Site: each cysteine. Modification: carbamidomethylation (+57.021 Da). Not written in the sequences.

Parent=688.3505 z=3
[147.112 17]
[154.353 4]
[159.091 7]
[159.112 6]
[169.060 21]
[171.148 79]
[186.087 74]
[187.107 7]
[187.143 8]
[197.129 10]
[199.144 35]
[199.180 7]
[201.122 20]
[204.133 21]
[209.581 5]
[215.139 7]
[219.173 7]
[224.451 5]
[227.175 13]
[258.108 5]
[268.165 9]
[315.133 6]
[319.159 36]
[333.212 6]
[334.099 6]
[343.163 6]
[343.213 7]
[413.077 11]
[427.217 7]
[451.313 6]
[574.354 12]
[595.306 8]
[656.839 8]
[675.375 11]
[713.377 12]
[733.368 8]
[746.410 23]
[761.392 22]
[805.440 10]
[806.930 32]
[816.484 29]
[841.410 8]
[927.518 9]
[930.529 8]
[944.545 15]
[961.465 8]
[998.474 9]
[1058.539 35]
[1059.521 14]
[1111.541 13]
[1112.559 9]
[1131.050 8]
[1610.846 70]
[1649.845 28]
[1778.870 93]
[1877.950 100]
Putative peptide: GQVEQANQELQELIQSVK + a sodium ion in place of a proton (+21.982 Da) (site open)
P(correct): 90%
Alternative assignments: nothing close
Protein: Laminin subunit beta-2 (LAMB2, P55268)
Protein positions: 1503-1520
Species: Homo sapiens
Observed mass: 2062.030 Da
Marked peaks: 147.112 y1; 159.112 internal-SV-CO; 169.060 b2-NH3; 186.087 b2; 187.107 internal-SV; 199.180 internal-LI-CO; 227.175 internal-LI; 258.108 internal-EQ; 333.212 y3; 574.354 y5; 761.392 y13(2+); 816.484 y7; 927.518 y8-NH3; 944.545 y8; 1649.845 y14; 1778.870 y15; 1877.950 y16

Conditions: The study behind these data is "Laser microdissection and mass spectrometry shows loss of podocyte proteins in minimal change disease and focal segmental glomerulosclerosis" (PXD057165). The material is from Homo sapiens. Sample details: material: kidney glomeruli (laser-microdissected, FFPE biopsy); clinical group: membranous nephropathy. The protease here was trypsin. MS instrument: Q Exactive.